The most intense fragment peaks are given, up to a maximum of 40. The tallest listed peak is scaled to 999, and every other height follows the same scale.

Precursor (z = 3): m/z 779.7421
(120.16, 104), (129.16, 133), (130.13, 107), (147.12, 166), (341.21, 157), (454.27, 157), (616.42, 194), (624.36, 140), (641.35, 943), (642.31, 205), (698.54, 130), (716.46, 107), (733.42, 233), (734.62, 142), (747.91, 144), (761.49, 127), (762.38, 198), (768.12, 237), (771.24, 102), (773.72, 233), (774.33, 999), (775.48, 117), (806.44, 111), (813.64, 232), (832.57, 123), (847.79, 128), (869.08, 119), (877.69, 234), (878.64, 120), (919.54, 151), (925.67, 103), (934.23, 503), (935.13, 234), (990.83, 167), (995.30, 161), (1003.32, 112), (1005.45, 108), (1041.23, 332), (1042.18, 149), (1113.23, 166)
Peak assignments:
147.12 y1+ +K
733.42 y7+
832.57 y8+ +V
641.35 y12++
698.54 y13++ +I
747.91 y14++ +V
813.64 y15++ +M
877.69 y16++ +Q
934.23 y17++ +L
990.83 y18++ +I
1041.23 y19++ +T
716.46 y7-NH3+
341.21 b3-NH3+
454.27 b4-NH3+
129.16 y1-H2O+ or b2++
773.72 p-H2O+++
Top candidate: QQTILQMVIDQGQVSVTDLAK, carrying a sodium ion in place of a proton (+21.982 Da) at an undetermined site - 90%
Measured neutral mass: 2336.204 Da

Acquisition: Digested with trypsin. MS instrument: Orbitrap Fusion | fragmentation: HCD. Fragment tolerance: 0.5 m/z.